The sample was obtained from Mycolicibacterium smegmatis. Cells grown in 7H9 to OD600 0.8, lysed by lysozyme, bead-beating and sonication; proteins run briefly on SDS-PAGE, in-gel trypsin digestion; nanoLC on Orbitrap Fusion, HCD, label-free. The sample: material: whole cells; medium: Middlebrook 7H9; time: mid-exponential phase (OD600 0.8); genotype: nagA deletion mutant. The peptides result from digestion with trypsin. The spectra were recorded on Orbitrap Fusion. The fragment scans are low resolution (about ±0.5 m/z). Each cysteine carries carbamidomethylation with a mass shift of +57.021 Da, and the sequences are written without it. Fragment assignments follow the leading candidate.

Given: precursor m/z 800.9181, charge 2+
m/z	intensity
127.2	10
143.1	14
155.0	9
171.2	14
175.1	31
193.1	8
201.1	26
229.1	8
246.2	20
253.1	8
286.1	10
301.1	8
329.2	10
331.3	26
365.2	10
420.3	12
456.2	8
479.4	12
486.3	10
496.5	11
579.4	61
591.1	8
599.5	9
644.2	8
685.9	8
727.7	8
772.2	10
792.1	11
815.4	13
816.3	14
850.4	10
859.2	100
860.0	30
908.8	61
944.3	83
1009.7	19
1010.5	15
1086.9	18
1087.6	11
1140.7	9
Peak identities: 175.1 y1 +R, 331.3 y2 +R, 479.4 y8++, 1086.9 y9 +E, 579.4 y10++ +A, 171.2 b2 +AV, 329.2 b4 +AS, 644.2 b7 +DAE, 486.3 y4-NH3, 599.5 y5-NH3, 727.7 y6-H2O, 1140.7 y10-NH3, 143.1 a2, 792.1 prec-H2O++
Top candidate: AVASDAEIVEIGDRR (prob. 99%)
Modified residues: none; Theoretical neutral mass: 1599.8216 Da; Matched intensity: 31%; Cleavages seen: 7 of 14; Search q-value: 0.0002; Protein match: UDP-N-acetylmuramoyl-L-alanyl-D-glutamate--2,6-diaminopimelate ligase (murE, A0R021); Position in protein: 449-463; Taxon: Mycolicibacterium smegmatis; Observed mass: 1599.822 Da; Stretches of unproven order: A1-V2, A3-S4, I8-D13